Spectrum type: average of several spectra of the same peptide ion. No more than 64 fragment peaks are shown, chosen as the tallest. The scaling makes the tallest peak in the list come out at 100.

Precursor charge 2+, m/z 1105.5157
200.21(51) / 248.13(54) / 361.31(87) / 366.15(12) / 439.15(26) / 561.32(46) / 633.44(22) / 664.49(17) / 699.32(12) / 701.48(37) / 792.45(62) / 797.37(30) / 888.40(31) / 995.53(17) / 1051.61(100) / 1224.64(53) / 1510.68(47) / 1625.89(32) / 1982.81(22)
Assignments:
248.13,y_2
361.31,y_3
561.32,y_5
792.45,y_7
1051.61,y_10
1510.68,y_15
1625.89,y_16
1982.81,y_20
797.37,b_8-H2O
200.21,a_2
888.40,a_9
Leading candidate: QVANATN(deam)DTAGDGTTC(cam)ATVLTK
Est. probability: 65%
Alternative assignments: QVAN(deam)ATNDTAGDGTTC(cam)ATVLTK, probability 20%; Q(deam)VANATNDTAGDGTTC(cam)ATVLTK, probability 5%

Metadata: The sample was prepared from Zea mays. The method of fragmentation was HCD. The fragment scans are low resolution (about ±0.5 m/z).